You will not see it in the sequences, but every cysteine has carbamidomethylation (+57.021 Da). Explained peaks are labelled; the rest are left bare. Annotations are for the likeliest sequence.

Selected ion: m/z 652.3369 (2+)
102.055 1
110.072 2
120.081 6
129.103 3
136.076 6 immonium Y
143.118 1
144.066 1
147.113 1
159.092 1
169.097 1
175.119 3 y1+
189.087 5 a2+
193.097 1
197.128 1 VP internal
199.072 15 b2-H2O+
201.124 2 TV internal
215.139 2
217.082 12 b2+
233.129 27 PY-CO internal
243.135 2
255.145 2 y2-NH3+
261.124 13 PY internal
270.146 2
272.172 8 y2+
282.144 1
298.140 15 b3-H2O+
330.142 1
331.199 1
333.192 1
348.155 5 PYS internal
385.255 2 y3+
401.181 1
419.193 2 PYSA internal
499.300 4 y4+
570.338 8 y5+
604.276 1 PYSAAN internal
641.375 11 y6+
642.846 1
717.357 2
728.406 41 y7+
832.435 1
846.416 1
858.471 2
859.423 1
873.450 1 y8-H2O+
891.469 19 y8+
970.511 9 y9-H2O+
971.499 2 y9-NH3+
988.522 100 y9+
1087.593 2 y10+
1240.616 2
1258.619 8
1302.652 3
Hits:
1) DTVPYSAANLPR [0.99]
Modifications: none
Chemical formula: C57H90N16O19
Calculated mass: 1302.6568 Da
Mass error: +1.9 ppm
Bond coverage: 10 of 11
Protein: CREG-like beta-barrel domain-containing protein (BJF96_g3752, A0A444S400)
Residues: 222-233
Precursor neutral mass: 1302.659 Da
Order taken from the database: D1-T2

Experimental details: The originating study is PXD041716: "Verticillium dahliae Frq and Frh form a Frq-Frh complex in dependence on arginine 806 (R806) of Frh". Organism of origin: Verticillium dahliae JR2. Conditions of this sample: strain: JR2; material: mycelium; medium: simulated xylem medium; time: 2 days; extract: GFP pull-down eluate. The sample was digested using trypsin. The peptides were measured on Q Exactive HF. Multiply charged fragments may be listed at their singly charged m/z, since the data were charge-deconvoluted.